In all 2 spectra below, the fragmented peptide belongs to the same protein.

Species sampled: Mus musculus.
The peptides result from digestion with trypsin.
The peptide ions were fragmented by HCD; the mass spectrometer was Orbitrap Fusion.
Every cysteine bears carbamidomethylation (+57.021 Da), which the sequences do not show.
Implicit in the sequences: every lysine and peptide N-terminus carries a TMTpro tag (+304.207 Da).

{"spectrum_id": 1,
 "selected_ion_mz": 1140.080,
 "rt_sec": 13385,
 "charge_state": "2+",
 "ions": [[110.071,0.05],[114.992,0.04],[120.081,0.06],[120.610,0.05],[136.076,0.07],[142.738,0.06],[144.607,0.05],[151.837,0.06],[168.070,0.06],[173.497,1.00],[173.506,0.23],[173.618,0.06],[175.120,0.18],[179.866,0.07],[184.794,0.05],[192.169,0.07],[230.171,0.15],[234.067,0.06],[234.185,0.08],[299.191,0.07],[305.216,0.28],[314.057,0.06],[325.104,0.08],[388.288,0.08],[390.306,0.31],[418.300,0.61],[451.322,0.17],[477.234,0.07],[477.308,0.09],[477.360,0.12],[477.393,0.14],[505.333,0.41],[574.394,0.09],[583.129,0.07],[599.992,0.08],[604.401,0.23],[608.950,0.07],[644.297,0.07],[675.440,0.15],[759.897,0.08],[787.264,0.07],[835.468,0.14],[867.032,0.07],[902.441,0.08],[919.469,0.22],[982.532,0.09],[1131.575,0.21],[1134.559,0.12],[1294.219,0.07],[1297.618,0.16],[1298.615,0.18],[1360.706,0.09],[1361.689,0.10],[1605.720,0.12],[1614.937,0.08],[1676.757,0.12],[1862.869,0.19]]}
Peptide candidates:
1. LSVACFYGGTPYGGQIER: very strong
Ion assignments: 120.081 imm. F, 136.076 imm. Y, 175.120 y1, 305.216 intact tag, 390.306 a1, 418.300 b1, 505.333 b2, 604.401 b3, 675.440 b4, 835.468 b5, 902.441 y8-NH3, 919.469 y8, 982.532 b6, 1131.575 precursor-NH3²⁺, 1134.559 y11, 1297.618 y12, 1298.615 y12+i, 1360.706 b10

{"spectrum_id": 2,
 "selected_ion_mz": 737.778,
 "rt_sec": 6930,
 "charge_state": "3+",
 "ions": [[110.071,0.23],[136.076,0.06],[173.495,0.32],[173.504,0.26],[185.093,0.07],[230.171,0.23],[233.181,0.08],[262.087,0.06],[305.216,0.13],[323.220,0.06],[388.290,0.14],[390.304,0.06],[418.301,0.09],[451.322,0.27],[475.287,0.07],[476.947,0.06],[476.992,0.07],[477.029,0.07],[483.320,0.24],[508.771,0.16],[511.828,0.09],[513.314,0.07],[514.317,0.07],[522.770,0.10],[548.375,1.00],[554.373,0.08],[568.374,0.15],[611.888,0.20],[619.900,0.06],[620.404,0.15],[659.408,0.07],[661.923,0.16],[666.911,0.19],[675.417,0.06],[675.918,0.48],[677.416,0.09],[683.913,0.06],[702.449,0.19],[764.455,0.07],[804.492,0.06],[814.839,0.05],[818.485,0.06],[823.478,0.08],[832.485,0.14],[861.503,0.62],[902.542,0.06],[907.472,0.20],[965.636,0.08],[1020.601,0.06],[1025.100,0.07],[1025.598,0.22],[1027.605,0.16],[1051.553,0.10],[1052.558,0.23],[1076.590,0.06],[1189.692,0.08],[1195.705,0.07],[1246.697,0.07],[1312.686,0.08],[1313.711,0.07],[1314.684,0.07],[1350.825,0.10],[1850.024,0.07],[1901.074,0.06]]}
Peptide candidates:
1. LKDGLSQPSEPK: very strong
Ion assignments: 185.093 internal-PS, 305.216 intact tag, 390.304 a1, 418.301 b1, 451.322 y1, 483.320 b3²⁺, 511.828 b4²⁺, 548.375 y2, 568.374 b5²⁺, 611.888 b6²⁺, 659.408 y3-H2O, 666.911 b7-H2O²⁺, 675.918 b7²⁺, 677.416 y3, 764.455 y4, 823.478 b10-H2O²⁺, 832.485 b10²⁺, 861.503 y5, 965.636 b3, 1076.590 y7, 1189.692 y8, 1246.697 y9, 1350.825 b7

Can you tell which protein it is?
Nucleolar RNA helicase 2 (Ddx21, Q9JIK5).

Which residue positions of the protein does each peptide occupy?
LKDGLSQPSEPK (221-232), LSVACFYGGTPYGGQIER (359-376).

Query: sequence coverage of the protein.
30 out of 851 residues (4%).